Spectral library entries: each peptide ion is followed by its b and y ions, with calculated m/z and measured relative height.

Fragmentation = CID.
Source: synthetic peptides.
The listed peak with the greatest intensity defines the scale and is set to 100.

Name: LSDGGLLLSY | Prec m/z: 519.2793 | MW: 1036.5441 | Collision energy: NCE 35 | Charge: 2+
# m/e|Abund %|Annotation
182.081|34|y1
201.123|5|b2
269.113|41|y2
373.172|1|b4
382.197|38|y3
430.193|6|b5
495.281|99|y4
543.277|100|b6
608.365|5|y5
656.361|48|b7
665.387|3|y6
722.408|1|y7
769.445|55|b8
837.435|2|y8
856.477|52|b9
END

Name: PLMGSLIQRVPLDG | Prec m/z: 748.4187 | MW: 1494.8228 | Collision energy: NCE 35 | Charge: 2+
# m/e|Abund %|Annotation
342.185|2|b3
399.206|2|b4
401.203|41|y4
486.238|3|b5
498.787|4|b9++
500.271|8|y5
548.321|10|b10++
549.319|2|y10++
577.830|2|y11++
596.847|13|b11++
599.322|6|b6
643.350|5|y12++
653.389|31|b12++
656.373|14|y6
699.892|7|y13++
710.903|58|b13++
712.406|14|b7
784.431|15|y7
840.465|7|b8
897.515|16|y8
996.566|12|b9
1010.599|5|y9
1095.634|100|b10
1097.631|8|y10
1154.653|10|y11
1285.693|8|y12
END

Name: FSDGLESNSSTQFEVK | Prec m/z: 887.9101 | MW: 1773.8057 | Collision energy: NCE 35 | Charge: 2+
# m/e|Abund %|Annotation
350.135|2|b3
375.224|7|y3
407.156|2|b4
520.240|10|b5
522.292|21|y4
628.294|2|y11++
649.283|17|b6
650.351|15|y5
684.836|3|y12++
713.346|3|y13++
736.315|4|b7
751.398|22|y6
770.860|16|y14++
838.430|30|y7
850.358|9|b8
925.463|37|y8
937.390|6|b9
1024.422|4|b10
1039.505|38|y9
1125.469|5|b11
1126.537|100|y10
1253.528|12|b12
1255.580|72|y11
1368.664|5|y12
1400.596|10|b13
1425.686|8|y13
1529.639|17|b14
1540.713|1|y14
1628.708|13|b15
END

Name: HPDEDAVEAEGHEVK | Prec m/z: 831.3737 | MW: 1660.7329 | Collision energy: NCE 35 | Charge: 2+
# m/e|Abund %|Annotation
235.119|5|b2
246.181|3|y2
350.146|3|b3
375.224|3|y3
479.188|2|b4
512.283|3|y4
569.304|17|y5
594.215|7|b5
644.265|2|b12++
656.804|7|y12++
665.253|1|b6
698.347|8|y6
708.787|12|b13++
714.318|2|y13++
758.321|37|b14++
762.844|100|y14++
764.321|10|b7
769.384|19|y7
893.364|8|b8
898.427|14|y8
964.401|2|b9
997.495|7|y9
1068.532|23|y10
1093.443|15|b10
1150.465|3|b11
1183.559|8|y11
1287.524|4|b12
1312.602|29|y12
1416.566|5|b13
1427.629|67|y13
1524.681|8|y14
END

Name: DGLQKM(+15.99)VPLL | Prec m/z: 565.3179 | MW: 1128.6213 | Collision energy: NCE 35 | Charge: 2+
# m/e|Abund %|Annotation
245.186|2|y2
286.140|6|b3
342.239|59|y3
394.702|2|b7++
414.198|5|b4
422.752|4|y7++
441.307|3|y4
443.229|26|b8++
479.294|5|y8++
499.771|71|b9++
507.804|4|y9++
542.293|7|b5
689.329|4|b6
716.438|12|y6
788.397|100|b7
844.496|10|y7
998.534|5|b9
END

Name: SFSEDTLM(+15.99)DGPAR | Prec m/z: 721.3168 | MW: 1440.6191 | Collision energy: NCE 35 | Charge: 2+
# m/e|Abund %|Annotation
235.108|6|b2
322.140|5|b3
331.650|8|y6++
343.209|25|y3
388.192|2|y7++
400.230|50|y4
438.716|2|y8++
451.182|7|b4
496.229|5|y9++
515.257|62|y5
560.751|7|y10++
566.209|17|b5
604.267|100|y11++
662.293|78|y6
667.257|17|b6
677.801|10|y12++
775.377|37|y7
780.341|21|b7
876.424|41|y8
927.376|21|b8
991.451|51|y9
1042.403|31|b9
1099.425|21|b10
1120.494|15|y10
1196.478|2|b11
1207.526|29|y11
1267.515|18|b12
END